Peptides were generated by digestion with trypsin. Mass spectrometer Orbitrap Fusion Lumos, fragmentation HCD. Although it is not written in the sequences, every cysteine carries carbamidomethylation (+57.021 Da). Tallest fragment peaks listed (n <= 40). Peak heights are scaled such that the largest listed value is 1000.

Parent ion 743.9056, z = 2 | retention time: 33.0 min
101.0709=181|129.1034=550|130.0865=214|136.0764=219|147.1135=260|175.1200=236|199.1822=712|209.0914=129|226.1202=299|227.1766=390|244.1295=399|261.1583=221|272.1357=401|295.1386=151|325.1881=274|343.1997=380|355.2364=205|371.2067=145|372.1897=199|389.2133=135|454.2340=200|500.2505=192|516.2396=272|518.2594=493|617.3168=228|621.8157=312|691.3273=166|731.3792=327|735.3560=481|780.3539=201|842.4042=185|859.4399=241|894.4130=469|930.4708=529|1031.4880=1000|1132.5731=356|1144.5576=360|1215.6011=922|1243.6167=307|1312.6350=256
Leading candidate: IIQTTAQNVEQNK
Conf.: 99%
Alternative assignments: none found
Formula: C62H107N19O23
Error: +12.0 ppm
Matched intensity: 55%
Backbone bonds with an ion: 9 of 12
Residues the ladder does not order: N8-V9
Peak annotations: 199.1822 is a2, 129.1034 is y1-H2O, 930.4708 is y8, 518.2594 is y4, 244.1295 is y2-NH3, 227.1766 is b2, 343.1997 is IQT internal, 1132.5731 is y10, 731.3792 is y6, 621.8157 is y11-H2O 2+, 1243.6167 is y11-NH3, 325.1881 is IQT-H2O internal, 147.1135 is y1, 859.4399 is y7, 261.1583 is y2, 130.0865 is y1-NH3, 355.2364 is b3, 372.1897 is y3-NH3, 500.2505 is y4-H2O, 842.4042 is y7-NH3, 101.0709 is imm. Q, 371.2067 is y3-H2O, 389.2133 is y3